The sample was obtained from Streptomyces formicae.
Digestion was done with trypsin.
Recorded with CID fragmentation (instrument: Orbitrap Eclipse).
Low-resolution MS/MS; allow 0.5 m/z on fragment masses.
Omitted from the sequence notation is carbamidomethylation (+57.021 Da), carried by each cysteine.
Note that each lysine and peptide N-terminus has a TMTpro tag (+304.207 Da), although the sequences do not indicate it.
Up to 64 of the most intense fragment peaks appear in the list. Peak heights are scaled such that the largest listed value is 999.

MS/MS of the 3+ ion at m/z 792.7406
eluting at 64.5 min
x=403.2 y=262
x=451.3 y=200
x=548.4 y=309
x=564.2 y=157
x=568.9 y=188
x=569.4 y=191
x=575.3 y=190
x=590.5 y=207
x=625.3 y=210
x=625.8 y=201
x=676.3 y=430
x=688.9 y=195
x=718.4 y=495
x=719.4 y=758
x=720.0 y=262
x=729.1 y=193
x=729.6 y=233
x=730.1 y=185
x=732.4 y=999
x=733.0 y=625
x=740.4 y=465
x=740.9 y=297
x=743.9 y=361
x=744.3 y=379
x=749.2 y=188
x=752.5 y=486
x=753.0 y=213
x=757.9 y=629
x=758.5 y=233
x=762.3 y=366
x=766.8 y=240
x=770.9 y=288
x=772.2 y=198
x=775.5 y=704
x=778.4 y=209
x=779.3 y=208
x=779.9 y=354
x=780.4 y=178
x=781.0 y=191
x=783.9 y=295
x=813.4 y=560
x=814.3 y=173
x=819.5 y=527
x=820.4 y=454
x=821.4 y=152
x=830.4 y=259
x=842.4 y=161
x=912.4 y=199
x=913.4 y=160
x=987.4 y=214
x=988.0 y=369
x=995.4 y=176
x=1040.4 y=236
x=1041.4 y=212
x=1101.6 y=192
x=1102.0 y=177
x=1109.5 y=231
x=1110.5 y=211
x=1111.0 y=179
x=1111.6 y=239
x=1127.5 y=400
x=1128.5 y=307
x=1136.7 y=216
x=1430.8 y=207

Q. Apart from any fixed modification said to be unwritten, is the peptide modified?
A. No reportable modification.

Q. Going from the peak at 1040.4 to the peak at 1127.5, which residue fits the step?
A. The peaks are 87.1 apart, matching serine (S) with residue mass 87.0.

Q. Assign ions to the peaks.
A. b12 2+ 733.0, y7 813.4, b5 819.5, b4 718.4, y6 676.3, y11 1127.5, b17 2+ 988.0, y15 2+ 779.9, y11 isotope 1128.5, y3 403.2, y16 2+ 830.4, y10 1040.4, b8 1136.7, y8 912.4, b19 2+ 1101.6, y5 575.3, y7 isotope 814.3, y11 2+ 564.2

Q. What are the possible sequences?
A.
* IANDTPYGLSGAVHTGDVER	confident

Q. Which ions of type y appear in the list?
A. y3, y5, y6, y7, y8, y10, y11, y15 and y16.

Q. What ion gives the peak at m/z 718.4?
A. m/z 718.4 corresponds to b4, i.e. the first 4 residues (IAND), charge 1+.

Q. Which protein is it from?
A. Aldehyde dehydrogenase (KY5_4437, A0A291QDC7), residues 401 to 420.